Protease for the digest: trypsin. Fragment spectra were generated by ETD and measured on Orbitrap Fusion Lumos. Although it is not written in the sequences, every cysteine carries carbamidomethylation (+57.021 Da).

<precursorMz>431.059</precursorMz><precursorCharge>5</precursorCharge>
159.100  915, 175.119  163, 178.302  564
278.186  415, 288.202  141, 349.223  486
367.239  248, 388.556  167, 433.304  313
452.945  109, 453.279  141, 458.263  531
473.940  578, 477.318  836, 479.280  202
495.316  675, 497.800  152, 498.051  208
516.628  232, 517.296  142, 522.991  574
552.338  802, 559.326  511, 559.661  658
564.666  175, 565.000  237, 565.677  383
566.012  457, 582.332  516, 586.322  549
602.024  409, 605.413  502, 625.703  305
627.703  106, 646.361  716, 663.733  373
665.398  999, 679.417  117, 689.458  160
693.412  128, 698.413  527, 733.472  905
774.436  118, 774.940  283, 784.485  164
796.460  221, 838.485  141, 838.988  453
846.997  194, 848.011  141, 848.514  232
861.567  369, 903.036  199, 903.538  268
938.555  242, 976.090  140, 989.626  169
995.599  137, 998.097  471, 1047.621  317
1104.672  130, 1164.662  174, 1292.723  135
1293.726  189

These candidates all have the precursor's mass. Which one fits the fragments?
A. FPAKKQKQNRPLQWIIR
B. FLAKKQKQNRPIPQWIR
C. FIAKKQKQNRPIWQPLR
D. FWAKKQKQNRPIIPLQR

B, peptide FLAKKQKQNRPIPQWIR. Matched c and z ion counts: 5 for A, 30 for B, 25 for C and 2 for D.

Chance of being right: 99%
Fragment assignments: 175.119 y1 | 288.202 y2 | 159.100 z1 | 458.263 z3 | 586.322 z4 | 796.460 z6 | 582.332 z9^2 | 388.556 z9^3 | 646.361 z10^2 | 473.940 z11^3 | 774.436 z12^2 | 516.628 z12^3 | 838.485 z13^2 | 559.326 z13^3 | 602.024 z14^3 | 625.703 z15^3 | 278.186 c2 | 349.223 c3 | 477.318 c4 | 605.413 c5 | 733.472 c6 | 367.239 c6^2 | 861.567 c7 | 989.626 c8 | 495.316 c8^2 | 552.338 c9^2 | 452.945 c11^3 | 522.991 c13^3 | 848.011 c14^2 | 565.677 c14^3 | 627.703 c15^3 | 665.398 c16^3 | 1164.662 z9+1 | 1292.723 z10+1 | 453.279 c11^3 13C | 559.661 z13^3 13C | 566.012 c14^3 13C | 848.514 c14^2 13C | 1293.726 z10+1 13C